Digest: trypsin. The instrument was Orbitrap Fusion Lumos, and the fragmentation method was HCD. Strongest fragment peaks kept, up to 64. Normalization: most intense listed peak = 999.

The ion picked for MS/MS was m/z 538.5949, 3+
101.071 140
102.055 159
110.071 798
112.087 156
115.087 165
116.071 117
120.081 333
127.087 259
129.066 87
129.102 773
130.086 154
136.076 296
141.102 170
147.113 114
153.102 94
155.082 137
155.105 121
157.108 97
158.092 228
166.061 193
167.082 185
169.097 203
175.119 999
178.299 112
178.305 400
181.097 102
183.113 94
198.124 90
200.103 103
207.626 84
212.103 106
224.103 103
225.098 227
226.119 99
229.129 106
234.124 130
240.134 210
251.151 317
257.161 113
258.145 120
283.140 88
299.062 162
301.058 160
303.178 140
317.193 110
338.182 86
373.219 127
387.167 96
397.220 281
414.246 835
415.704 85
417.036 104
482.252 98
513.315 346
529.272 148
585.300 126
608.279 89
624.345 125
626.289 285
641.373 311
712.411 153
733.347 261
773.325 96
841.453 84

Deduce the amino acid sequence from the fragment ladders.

Converting the precursor at m/z 538.5949 (3+) to neutral mass gives 1612.763 Da.

y series, reading in from the C-terminus, initial value water plus a proton (19.018):
y1 175.119: +156.101 = R
y3 317.193: +142.074 = maybe A + A
y4 414.246: +97.053 = P
y5 513.315: +99.069 = V
y6 641.373: +128.058 = Q
y7 712.411: +71.038 = A
y8 841.453: +129.042 = E
What remains between the final y ion and the whole peptide (MH+)? 772.32 = an open gap

b fragments, read from the N-terminus, starting with one proton (1.007):
b2 251.151: +250.144 = tentatively H + L/I, order unknown
b3 338.182: +87.031 = S
b ion 626.289: +288.107 = an open gap
b ion 773.325: +147.036 = M(+15.99)

So far the sequence reads <250.144>S<288.107>M[+15.9949]EAQVP<142.074>R, with masses in place of the unread parts.

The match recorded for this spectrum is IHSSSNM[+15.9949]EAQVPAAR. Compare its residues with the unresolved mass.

IH weighs 250.143, for the gap of 250.144.
SSN weighs 288.107, for the gap of 288.107.
AA weighs 142.074, for the gap of 142.074.
Peptide mass: 1612.763 Da (calculated).

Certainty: confident
Matched peaks:
mz,ion
101.071,Imm-Q
102.055,Imm-E
110.071,Imm-H
112.087,Imm-R-NH3
141.102,internal-PA-CO
157.108,y(1)-H2O
158.092,y(1)-NH3
169.097,internal-PA
175.119,y(1)
200.103,internal-AQ
207.626,y(4)++
225.098,internal-HS
229.129,y(2)-NH3
240.134,internal-PAA
251.151,b(2)
257.161,y(5)++
317.193,y(3)
338.182,b(3)
387.167,b(7)++
397.220,y(4)-NH3
414.246,y(4)
513.315,y(5)
608.279,b(6)-H2O
624.345,y(6)-NH3
626.289,b(6)
641.373,y(6)
712.411,y(7)
773.325,b(7)
841.453,y(8)